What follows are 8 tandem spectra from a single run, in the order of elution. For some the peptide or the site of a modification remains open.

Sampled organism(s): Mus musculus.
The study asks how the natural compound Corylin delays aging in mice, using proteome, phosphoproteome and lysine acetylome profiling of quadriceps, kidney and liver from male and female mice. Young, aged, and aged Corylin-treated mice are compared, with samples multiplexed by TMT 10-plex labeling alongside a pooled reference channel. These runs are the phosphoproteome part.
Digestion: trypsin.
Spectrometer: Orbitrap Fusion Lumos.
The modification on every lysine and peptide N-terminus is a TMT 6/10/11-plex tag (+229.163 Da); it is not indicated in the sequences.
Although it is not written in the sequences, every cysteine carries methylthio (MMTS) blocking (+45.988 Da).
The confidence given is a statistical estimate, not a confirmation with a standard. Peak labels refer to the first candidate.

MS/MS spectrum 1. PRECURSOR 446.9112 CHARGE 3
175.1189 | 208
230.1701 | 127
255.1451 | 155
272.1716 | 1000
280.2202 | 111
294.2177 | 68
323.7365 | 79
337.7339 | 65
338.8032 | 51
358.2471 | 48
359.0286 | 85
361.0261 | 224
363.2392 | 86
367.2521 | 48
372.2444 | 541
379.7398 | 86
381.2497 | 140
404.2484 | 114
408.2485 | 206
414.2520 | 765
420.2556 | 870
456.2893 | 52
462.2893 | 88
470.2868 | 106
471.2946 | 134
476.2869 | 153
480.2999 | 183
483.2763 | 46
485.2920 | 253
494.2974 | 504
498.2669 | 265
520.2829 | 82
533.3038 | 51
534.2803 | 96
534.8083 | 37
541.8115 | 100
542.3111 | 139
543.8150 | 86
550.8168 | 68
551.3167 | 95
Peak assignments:
- 175.1189: y1
- 230.1701: cleaved tag
- 255.1451: y2-NH3
- 272.1716: y2
- 294.2177: b1²⁺
- 337.7339: b2²⁺
- 372.2444: b3-H3PO4²⁺
- 414.2520: parent-H3PO4³⁺
- 485.2920: b5-H3PO4²⁺
- 498.2669: y4
- 534.2803: b5²⁺
Proposed peptide: KSS(ph)PEPR
ID confidence: 0.70

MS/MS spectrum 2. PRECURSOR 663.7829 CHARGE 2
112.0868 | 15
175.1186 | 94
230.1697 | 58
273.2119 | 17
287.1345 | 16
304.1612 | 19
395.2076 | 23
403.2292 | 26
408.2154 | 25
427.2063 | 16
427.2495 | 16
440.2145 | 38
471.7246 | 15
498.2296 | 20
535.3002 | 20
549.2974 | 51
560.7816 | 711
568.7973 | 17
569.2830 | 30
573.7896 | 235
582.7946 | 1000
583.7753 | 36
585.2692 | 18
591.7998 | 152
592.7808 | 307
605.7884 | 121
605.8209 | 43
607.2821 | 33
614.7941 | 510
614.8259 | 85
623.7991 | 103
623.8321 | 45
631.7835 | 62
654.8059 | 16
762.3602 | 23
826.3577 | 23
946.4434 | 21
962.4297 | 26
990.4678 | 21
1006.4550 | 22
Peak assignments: -
Proposed peptide: unknown

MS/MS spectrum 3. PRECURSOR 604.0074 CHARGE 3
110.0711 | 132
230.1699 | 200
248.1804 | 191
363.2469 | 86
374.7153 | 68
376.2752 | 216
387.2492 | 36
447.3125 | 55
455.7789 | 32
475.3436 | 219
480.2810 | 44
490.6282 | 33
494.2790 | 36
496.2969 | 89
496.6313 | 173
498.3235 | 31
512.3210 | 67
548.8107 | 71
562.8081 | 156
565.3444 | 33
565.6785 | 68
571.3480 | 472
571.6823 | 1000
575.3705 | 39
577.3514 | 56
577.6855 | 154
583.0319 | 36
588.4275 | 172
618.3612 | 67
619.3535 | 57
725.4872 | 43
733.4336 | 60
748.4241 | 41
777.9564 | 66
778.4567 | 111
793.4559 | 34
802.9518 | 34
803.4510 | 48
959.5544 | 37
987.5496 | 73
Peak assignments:
- 110.0711: H immonium
- 230.1699: cleaved tag
- 376.2752: y1
- 494.2790: y7²⁺
- 562.8081: y8²⁺
- 619.3535: y9²⁺
- 803.4510: y5
- 987.5496: y7
Proposed peptide: M(ox)PVLHSPGPWSK
ID confidence: 0.55

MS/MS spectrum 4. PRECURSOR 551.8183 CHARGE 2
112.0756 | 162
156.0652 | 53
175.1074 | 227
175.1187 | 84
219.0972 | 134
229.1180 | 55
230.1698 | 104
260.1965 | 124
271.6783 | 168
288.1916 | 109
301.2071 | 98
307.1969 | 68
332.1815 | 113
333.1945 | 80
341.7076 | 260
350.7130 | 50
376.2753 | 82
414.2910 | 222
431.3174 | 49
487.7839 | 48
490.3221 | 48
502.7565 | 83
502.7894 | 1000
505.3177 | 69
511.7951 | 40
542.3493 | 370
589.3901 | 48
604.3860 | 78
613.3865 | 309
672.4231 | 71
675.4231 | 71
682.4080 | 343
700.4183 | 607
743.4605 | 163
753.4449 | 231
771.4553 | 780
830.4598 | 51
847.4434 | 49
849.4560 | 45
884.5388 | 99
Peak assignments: -
Proposed peptide: unassigned

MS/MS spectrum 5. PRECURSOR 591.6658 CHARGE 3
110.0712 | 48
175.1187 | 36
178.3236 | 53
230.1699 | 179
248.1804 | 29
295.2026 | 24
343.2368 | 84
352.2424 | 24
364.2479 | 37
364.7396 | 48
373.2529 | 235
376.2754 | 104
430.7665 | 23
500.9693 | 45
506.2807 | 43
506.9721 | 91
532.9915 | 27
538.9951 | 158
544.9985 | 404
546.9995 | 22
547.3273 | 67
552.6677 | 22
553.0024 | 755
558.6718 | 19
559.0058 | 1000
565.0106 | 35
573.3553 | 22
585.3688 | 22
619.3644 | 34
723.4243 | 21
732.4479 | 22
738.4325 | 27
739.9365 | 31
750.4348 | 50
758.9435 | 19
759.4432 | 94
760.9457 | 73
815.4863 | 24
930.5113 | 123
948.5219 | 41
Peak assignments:
- 175.1187: y1
- 230.1699: cleaved tag
- 364.7396: y4-NH3²⁺
- 373.2529: y4²⁺
- 430.7665: y5²⁺
- 506.2807: b2
- 559.0058: parent-H3PO4³⁺
- 585.3688: y8-H3PO4²⁺
- 619.3644: b3
- 732.4479: b4
- 815.4863: b5-H3PO4
- 930.5113: b6-H3PO4
Proposed peptide: FEILT(ph)DGRKR
ID confidence: 0.90
Formula: C70[13C]8H132N19[15N]2O23P; Error: +0.2 ppm; Share of listed intensity explained: 42%; Organism: Mus musculus

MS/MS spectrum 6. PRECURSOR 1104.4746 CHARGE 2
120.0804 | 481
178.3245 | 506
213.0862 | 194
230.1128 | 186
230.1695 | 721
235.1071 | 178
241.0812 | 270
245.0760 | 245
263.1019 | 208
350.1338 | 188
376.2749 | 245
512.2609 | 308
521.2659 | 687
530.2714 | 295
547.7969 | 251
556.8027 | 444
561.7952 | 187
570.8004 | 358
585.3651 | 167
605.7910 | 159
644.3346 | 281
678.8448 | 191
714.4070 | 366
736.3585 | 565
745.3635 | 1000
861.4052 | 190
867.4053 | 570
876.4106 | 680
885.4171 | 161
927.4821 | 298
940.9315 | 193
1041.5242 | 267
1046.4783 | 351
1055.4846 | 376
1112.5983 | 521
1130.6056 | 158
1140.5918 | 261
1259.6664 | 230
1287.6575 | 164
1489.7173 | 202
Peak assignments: -
Proposed peptide: not identified

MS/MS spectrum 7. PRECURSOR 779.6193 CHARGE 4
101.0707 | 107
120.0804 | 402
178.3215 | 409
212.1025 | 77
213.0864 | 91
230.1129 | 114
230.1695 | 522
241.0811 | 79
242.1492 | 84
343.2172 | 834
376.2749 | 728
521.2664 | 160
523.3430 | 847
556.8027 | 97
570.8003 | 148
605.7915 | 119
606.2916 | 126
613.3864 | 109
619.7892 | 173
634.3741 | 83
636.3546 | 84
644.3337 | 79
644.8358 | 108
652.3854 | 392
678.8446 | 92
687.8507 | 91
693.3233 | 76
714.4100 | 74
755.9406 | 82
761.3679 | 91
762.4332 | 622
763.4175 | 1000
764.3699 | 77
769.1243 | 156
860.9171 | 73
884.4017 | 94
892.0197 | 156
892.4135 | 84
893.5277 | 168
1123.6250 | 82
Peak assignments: -
Proposed peptide: not identified

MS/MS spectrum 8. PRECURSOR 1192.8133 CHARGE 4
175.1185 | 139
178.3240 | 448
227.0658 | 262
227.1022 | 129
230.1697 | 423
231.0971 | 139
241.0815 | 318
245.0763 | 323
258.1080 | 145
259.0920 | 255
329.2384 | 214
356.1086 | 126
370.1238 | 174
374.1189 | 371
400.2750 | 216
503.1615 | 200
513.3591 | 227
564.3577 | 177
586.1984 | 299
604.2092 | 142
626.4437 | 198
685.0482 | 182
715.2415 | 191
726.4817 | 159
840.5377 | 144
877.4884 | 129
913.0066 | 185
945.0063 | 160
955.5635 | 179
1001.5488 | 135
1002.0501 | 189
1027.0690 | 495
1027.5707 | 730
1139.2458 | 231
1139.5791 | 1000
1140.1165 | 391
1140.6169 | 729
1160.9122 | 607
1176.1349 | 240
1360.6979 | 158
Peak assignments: -
Proposed peptide: no peptide assigned